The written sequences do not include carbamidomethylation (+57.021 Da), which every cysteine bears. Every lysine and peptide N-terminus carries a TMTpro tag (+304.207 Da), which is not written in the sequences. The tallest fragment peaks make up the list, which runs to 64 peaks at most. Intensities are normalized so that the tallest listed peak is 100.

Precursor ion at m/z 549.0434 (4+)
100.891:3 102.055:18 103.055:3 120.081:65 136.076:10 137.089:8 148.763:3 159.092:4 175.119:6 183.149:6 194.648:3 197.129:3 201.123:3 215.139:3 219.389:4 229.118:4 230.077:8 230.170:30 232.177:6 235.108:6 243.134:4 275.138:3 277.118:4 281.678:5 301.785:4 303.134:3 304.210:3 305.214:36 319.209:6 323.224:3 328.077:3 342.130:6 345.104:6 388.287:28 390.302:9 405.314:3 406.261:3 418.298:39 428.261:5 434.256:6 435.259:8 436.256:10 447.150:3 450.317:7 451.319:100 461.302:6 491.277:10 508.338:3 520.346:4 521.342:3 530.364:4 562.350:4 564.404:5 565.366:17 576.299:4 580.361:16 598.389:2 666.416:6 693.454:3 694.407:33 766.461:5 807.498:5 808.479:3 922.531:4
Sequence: IFEIDNDFSDLEK, 99%
Chemical formula: C87[13C]14H155N17[15N]4O32
Monoisotopic mass: 2192.1498 Da
Matched intensity: 63%
Bonds covered: 9 of 12
Protein's organism: Arabidopsis thaliana
Precursor neutral mass: 2192.144 Da
Residues whose order the peaks leave open: N6-S9
Marked peaks:
100.891 3 ?
102.055 18 Imm-E
103.055 3 ?
120.081 65 Imm-F
136.076 10 ?
137.089 8 ?
148.763 3 ?
159.092 4 ?
175.119 6 ?
183.149 6 ?
194.648 3 ?
197.129 3 ?
201.123 3 ID-CO internal
215.139 3 EI-CO internal
219.389 4 ?
229.118 4 ID internal
230.077 8 DN internal
230.170 30 ?
232.177 6 ?
235.108 6 FS internal
243.134 4 EI internal
275.138 3 ?
277.118 4 FE internal
281.678 5 y2-H2O 2+
301.785 4 ?
303.134 3 ?
304.210 3 ?
305.214 36 intact tag
319.209 6 ?
323.224 3 ?
328.077 3 ?
342.130 6 ?
345.104 6 DND internal
388.287 28 ?
390.302 9 a1
405.314 3 ?
406.261 3 ?
418.298 39 b1
428.261 5 ?
434.256 6 ?
435.259 8 ?
436.256 10 ?
447.150 3 ?
450.317 7 ?
451.319 100 y1
461.302 6 ?
491.277 10 ?
508.338 3 ?
520.346 4 ?
521.342 3 ?
530.364 4 ?
562.350 4 y2-H2O
564.404 5 ?
565.366 17 b2
576.299 4 ?
580.361 16 y2
598.389 2 ?
666.416 6 a3
693.454 3 y3
694.407 33 b3
766.461 5 ?
807.498 5 b4
808.479 3 y4
922.531 4 b5

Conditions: The sample analysed here came from Arabidopsis thaliana. Sample conditions: material: seedlings; medium: MS solid medium. Cleaved with trypsin. Instrument: Q Exactive HF (fragmentation by HCD).